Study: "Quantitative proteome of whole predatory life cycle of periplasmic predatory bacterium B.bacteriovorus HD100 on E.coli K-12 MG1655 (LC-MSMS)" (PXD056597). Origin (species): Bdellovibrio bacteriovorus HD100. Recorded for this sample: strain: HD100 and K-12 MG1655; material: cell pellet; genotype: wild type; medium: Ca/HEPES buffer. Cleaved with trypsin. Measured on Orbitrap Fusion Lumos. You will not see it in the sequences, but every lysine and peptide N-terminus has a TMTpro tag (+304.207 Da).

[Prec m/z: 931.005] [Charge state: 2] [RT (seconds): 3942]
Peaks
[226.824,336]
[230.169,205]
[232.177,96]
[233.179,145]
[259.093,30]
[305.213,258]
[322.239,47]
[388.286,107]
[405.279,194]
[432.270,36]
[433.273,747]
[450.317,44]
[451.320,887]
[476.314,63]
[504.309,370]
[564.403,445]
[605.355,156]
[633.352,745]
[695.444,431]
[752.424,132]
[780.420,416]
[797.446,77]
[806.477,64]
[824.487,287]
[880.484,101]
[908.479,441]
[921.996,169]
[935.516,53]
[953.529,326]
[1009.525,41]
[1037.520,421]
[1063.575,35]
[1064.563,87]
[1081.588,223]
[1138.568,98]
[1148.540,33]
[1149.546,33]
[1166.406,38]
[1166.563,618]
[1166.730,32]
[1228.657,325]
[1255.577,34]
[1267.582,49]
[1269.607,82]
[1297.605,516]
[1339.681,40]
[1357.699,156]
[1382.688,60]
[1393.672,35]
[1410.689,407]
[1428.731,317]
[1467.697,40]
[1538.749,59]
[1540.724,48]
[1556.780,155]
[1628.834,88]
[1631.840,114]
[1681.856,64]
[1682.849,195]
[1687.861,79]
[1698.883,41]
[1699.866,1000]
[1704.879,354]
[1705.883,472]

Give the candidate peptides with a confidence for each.
QAEFQEEMLK
Certainty: 99%

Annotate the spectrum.
259.09 (int. EE) | 305.21 (whole tag) | 405.28 (a1) | 433.27 (b1) | 451.32 (y1) | 476.31 (a2) | 504.31 (b2) | 564.40 (y2) | 605.36 (a3) | 633.35 (b3) | 695.44 (y3) | 752.42 (a4) | 780.42 (b4) | 806.48 (y4-H2O) | 824.49 (y4) | 880.48 (a5) | 908.48 (b5) | 922.00 (precursor-H2O++) | 935.52 (y5-H2O) | 953.53 (y5) | 1009.53 (a6) | 1037.52 (b6) | 1063.58 (y6-H2O) | 1064.56 (y6-NH3) | 1081.59 (y6) | 1138.57 (a7) | 1149.55 (b7-NH3) | 1166.56 (b7) | 1228.66 (y7) | 1269.61 (a8) | 1297.61 (b8) | 1339.68 (y8-H2O) | 1357.70 (y8) | 1382.69 (a9) | 1393.67 (b9-NH3) | 1410.69 (b9) | 1428.73 (y9)

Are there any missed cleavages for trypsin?
The peptide contains none.

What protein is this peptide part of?
OmpH protein (ompH, Q6MMX8), residues 86 to 95.

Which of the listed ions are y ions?
y1, y2, y3, y4, y5, y6, y7, y8 and y9.